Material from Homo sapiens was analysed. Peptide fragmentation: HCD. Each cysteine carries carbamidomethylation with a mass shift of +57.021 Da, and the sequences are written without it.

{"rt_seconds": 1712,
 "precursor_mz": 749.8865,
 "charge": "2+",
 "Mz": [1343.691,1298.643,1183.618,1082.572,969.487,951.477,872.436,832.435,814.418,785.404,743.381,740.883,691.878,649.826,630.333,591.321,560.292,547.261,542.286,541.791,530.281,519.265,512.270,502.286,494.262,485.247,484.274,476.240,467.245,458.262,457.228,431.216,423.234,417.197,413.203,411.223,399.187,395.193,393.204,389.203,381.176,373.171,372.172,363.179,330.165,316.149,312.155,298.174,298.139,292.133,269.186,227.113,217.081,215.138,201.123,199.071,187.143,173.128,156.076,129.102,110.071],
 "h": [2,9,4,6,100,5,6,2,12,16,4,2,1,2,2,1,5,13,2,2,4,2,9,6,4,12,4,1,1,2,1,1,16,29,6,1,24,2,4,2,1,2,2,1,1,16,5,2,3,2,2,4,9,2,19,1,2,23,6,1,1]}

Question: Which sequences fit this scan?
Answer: TVDTLPSPQHPVAH
Estimated probability: 0.99

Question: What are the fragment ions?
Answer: 110.071: Imm-H; 156.076: y1; 173.128: a2; 187.143: internal TL-CO; 199.071: internal DT-H2O; 201.123: b2; 215.138: internal TL; 217.081: internal DT; 227.113: y2; 298.139: b3-H2O; 298.174: internal LPS; 312.155: internal DTL-H2O; 316.149: b3; 330.165: internal DTL; 363.179: internal PQH; 389.203: a4; 393.204: y7^2; 399.187: b4-H2O; 417.197: b4; 423.234: y4; 476.240: y9-H2O^2; 485.247: y9^2; 502.286: a5; 512.270: b5-H2O; 530.281: b5; 541.791: y10^2; 547.261: internal PSPQH; 560.292: y5; 630.333: internal PQHPVA; 649.826: y12^2; 740.883: precursor-H2O^2; 785.404: y7; 872.436: y8; 951.477: y9-H2O; 969.487: y9; 1082.572: y10; 1183.618: y11; 1298.643: y12; 1343.691: b13

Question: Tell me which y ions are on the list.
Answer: y1, y2, y4, y5, y7, y8, y9, y10, y11 and y12.

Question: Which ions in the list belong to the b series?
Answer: b2, b3, b4, b5 and b13.

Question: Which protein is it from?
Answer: EMILIN-2 (EMILIN2, Q9BXX0), residues 652 to 665.

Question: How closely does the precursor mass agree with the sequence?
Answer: theoretical_mz=749.8861; error=+0.6 ppm.